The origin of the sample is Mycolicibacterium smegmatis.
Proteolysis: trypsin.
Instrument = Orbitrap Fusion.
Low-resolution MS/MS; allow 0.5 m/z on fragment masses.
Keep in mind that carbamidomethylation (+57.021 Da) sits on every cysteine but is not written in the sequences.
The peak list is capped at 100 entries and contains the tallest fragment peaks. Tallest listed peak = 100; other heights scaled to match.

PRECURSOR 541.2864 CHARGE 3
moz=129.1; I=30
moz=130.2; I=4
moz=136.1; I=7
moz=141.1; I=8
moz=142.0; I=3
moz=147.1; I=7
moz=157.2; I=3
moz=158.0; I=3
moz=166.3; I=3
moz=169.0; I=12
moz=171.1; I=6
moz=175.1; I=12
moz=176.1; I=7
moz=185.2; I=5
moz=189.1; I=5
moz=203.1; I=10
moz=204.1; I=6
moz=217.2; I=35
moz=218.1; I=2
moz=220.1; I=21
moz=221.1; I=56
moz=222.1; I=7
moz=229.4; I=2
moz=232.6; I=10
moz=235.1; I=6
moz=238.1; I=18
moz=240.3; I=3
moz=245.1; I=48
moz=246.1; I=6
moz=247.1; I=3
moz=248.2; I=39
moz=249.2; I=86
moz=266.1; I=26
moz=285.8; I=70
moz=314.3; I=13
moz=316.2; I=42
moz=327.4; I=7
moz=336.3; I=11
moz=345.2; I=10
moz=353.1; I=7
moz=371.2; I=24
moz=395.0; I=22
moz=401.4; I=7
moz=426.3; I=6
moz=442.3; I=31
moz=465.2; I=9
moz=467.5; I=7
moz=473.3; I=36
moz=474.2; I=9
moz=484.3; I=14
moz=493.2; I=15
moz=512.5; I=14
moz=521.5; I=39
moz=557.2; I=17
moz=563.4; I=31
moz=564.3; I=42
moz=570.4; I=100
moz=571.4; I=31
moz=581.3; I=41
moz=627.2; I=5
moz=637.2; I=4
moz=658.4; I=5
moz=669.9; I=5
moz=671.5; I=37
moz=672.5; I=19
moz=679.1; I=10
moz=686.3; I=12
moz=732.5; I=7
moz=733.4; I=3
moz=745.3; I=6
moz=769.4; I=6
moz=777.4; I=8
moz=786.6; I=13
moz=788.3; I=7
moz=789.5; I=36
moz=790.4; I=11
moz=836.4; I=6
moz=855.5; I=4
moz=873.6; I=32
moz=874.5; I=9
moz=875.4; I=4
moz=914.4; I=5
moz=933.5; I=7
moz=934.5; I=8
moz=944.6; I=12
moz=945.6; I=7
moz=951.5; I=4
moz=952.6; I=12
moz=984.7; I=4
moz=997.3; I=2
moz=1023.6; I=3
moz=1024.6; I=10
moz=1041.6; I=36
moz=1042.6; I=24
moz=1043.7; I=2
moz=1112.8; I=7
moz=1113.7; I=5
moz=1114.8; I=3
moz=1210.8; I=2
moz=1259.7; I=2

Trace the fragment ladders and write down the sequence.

The neutral mass of the precursor (m/z 541.2864, 3+) is 1620.837 Da.

In the y series, reading runs from the C-terminus and begins at water plus a proton (19.018):
y1 147.1: +128.1 = K/Q
y 473.3: +326.2 = possibly Y + Y
y 570.4: +97.1 = P
y 671.5: +101.1 = T
y 786.6: +115.1 = D
y 873.6: +87.0 = S
y 944.6: +71.0 = A
y 1041.6: +97.0 = P
y 1112.8: +71.2 = A
y 1259.7: +146.9 = F
From the last y ion to the intact peptide (MH+): 362.1 = a stretch of undetermined residues

b series read N-terminus first; origin at a proton (1.007):
b2 266.1: +265.1 = maybe H + K/Q; order not shown
b 581.3: +315.2 = maybe E + W; order not shown
b 836.4: +255.1 = maybe R + V; order not shown
b 951.5: +115.1 = D

From b 266.1, y 1259.7 and the neutral mass: 97.1 = P

Putting the steps together: [gap 265.1]PFAPASDTP[gap 326.2](K/Q). This is not a full sequence.

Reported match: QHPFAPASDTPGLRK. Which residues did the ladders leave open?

Gap 265.1 -> QH (265.117)
Gap 326.2 -> GLR (326.207)
The whole peptide comes to 1620.837 Da, against 1620.837 measured.

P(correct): 99%
Peaks accounted for: 147.1 [y1] | 473.3 [y4] | 570.4 [y5] | 285.8 [y5++] | 671.5 [y6] | 336.3 [y6++] | 786.6 [y7] | 873.6 [y8] | 944.6 [y9] | 1041.6 [y10] | 521.5 [y10++] | 1112.8 [y11] | 557.2 [y11++] | 1259.7 [y12] | 679.1 [y13++] | 266.1 [b2] | 581.3 [b5] | 836.4 [b8] | 951.5 [b9] | 129.1 [y1-H2O] | 855.5 [y8-H2O] | 1023.6 [y10-H2O] | 1024.6 [y10-NH3] | 512.5 [y10-H2O++] | 248.2 [b2-H2O] | 345.2 [b3-H2O] | 493.2 [b4-NH3] | 933.5 [b9-H2O] | 934.5 [b9-NH3] | 474.2 [y4 iso1] | 571.4 [y5 iso1] | 672.5 [y6 iso1] | 874.5 [y8 iso1] | 945.6 [y9 iso1] | 1042.6 [y10 iso1] | 1113.7 [y11 iso1]